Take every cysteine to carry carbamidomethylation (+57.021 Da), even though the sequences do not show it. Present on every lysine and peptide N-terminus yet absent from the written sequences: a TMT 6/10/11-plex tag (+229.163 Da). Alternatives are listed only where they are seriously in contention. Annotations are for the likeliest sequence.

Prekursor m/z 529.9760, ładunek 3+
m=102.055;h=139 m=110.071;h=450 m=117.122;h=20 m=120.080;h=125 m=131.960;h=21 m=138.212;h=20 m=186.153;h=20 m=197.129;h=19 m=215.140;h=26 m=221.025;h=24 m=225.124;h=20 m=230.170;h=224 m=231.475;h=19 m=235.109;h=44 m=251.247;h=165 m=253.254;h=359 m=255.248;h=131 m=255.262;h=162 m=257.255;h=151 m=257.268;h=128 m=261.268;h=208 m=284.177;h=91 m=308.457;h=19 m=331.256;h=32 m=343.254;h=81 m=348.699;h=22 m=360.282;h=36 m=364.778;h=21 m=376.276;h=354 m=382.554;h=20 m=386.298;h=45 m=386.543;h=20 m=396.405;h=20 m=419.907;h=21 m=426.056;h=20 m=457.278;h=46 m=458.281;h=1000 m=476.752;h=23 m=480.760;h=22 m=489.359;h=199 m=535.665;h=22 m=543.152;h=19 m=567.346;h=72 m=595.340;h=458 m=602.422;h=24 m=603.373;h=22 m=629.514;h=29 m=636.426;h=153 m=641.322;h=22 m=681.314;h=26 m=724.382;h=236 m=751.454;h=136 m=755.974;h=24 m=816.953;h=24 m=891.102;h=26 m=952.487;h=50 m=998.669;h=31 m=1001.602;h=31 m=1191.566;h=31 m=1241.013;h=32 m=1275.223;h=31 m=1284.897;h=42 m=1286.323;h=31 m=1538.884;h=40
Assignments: y1+ +K at 376.28; y2+ +I at 489.36; y3+ +F at 636.43; y4+ +D at 751.45; b1+ +L at 343.25; b2+ +D at 458.28; b3+ +H at 595.34; b4+ +E at 724.38; b6+ +LD at 952.49; b6++ at 476.75; a3+ at 567.35; immonium E at 102.06; immonium H at 110.07; immonium F at 120.08; cleaved tag at 230.17
Peptide candidates: {"LDHELDFIK": "secure"}
PTMs: only the fixed ones | Formula: C68[13C]8H120N14[15N]2O20 | Monoisotopic mass: 1586.9074 Da | Error: -0.8 ppm | From protein: Nuclear pore complex protein Nup62 (MGAL_10B093060, A0A8B6BKB3) | Position in protein: 441-449

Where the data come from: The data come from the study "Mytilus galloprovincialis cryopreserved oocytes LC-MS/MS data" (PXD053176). Origin (species): Mytilus galloprovincialis. Enzyme: trypsin. Mass spectrometer used: LTQ Orbitrap Elite.